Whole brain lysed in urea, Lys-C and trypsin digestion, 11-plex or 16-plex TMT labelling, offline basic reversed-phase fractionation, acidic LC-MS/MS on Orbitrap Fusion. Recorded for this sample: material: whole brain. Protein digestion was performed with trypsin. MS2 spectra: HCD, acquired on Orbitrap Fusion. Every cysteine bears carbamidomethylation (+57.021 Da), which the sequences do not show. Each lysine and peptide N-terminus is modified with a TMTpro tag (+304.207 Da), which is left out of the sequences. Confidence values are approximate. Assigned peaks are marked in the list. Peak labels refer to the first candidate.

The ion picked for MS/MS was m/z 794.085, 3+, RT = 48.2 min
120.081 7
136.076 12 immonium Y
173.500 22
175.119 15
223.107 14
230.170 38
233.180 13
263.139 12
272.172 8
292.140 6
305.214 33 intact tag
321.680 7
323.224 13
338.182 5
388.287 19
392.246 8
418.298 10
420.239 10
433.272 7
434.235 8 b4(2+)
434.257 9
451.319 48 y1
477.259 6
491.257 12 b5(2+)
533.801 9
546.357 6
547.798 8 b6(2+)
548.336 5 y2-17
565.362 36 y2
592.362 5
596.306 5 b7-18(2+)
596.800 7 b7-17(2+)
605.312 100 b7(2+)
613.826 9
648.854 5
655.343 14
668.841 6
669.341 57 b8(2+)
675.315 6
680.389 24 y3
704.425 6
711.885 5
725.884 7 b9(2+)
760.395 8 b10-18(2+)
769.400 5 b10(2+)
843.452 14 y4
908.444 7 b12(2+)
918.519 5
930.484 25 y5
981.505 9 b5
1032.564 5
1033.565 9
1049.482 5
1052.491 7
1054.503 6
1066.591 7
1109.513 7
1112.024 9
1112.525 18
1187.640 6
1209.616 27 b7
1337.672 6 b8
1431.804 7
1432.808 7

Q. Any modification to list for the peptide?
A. No, none to report.

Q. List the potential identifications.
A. RNYENLDQLSYDNK (high, 99%)

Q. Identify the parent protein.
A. Isoform B of Glutamate receptor ionotropic, NMDA 1 (Grin1, P35439-2), residues 194 to 207.

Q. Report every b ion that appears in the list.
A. b4, b5, b6, b7, b8, b9, b10 and b12.

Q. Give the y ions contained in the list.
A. y1, y2, y3, y4 and y5.

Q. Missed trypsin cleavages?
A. 1 (after R1).